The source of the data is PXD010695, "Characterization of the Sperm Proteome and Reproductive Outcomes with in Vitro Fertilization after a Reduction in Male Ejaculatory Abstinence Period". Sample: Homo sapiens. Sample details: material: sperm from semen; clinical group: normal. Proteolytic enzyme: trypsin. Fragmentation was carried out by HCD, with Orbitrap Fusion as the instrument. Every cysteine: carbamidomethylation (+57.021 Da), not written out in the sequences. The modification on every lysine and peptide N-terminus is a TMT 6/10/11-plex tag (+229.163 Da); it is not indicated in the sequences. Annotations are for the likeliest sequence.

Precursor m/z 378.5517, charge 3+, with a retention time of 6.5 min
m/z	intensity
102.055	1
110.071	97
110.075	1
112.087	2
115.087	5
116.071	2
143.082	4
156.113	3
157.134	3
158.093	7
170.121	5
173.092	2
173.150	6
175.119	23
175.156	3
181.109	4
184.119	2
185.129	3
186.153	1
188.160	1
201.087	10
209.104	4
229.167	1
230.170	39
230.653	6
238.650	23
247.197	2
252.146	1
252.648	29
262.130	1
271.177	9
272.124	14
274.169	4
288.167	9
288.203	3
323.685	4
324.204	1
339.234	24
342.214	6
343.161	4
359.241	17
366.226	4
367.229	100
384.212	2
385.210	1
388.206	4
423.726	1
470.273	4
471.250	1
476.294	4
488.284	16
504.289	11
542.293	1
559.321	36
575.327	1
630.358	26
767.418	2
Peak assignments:
175.119 → y1
288.203 → y2
359.241 → y3
488.284 → y4
559.321 → y5
630.358 → y6
767.418 → y7
384.212 → y7^2+
367.229 → b1
184.119 → b1^2+
504.289 → b2
252.648 → b2^2+
575.327 → b3
288.167 → b3^2+
323.685 → b4^2+
388.206 → b5^2+
423.726 → b6^2+
158.093 → y1-17
271.177 → y2-17
342.214 → y3-17
470.273 → y4-18
542.293 → y5-17
339.234 → a1
476.294 → a2
115.087 → int AA-28
143.082 → int AA
157.134 → int AL-28
173.092 → int AE-28
181.109 → int HA-28
185.129 → int AL
201.087 → int AE
209.104 → int HA
272.124 → int AAE
343.161 → int AAEA
385.210 → int AEAL
102.055 → immonium E
110.071 → immonium H
112.087 → immonium R-17
230.170 → intact tag
Best hit: HHAAEALR
Probability: 99%
Other contenders: nothing close
Modifications: only the fixed ones | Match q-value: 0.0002 | Taxon: Homo sapiens | Measured neutral mass: 1132.633 Da | Order not fixed by the main ion series: none